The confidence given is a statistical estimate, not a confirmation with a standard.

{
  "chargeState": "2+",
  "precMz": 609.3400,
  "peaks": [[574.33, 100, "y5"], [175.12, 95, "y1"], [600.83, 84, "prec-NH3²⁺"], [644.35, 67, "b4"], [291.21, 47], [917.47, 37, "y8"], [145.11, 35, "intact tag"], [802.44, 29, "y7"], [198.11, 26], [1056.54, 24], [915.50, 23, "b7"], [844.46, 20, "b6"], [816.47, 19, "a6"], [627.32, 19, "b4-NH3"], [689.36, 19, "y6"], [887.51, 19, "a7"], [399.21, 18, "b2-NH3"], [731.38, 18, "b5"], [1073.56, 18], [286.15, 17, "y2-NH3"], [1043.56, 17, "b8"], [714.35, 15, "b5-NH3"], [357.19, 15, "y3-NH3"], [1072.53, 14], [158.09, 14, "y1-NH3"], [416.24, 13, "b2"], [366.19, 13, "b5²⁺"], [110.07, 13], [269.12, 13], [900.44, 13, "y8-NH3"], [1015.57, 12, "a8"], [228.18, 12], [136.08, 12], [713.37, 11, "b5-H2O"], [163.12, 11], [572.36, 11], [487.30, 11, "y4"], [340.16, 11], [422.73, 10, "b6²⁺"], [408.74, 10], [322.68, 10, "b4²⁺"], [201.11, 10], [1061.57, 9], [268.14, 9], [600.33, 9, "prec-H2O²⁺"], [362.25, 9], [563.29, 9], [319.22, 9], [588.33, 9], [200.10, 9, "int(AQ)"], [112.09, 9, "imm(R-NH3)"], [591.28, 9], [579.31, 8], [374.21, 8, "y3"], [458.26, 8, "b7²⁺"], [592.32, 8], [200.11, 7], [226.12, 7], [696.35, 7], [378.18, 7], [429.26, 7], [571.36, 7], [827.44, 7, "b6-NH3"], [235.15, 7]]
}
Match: (+144.10)-RDIDSLAQR (almost certain, 99%)
Modified residues: an iTRAQ 4-plex tag on the N-terminus
Molecular formula: C47[13C]3H88N17[15N]O17
Monoisotopic mass: 1216.6646 Da
Explained intensity: 69%
Backbone bonds with an ion: 8 of 8

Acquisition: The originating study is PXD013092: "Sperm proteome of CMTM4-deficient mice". Organism: Mus musculus. Conditions of this sample: material: sperm; itraq mix: Cmtm4 knockout and wild type. Proteins were subjected to digestion with trypsin. The instrument was Q Exactive.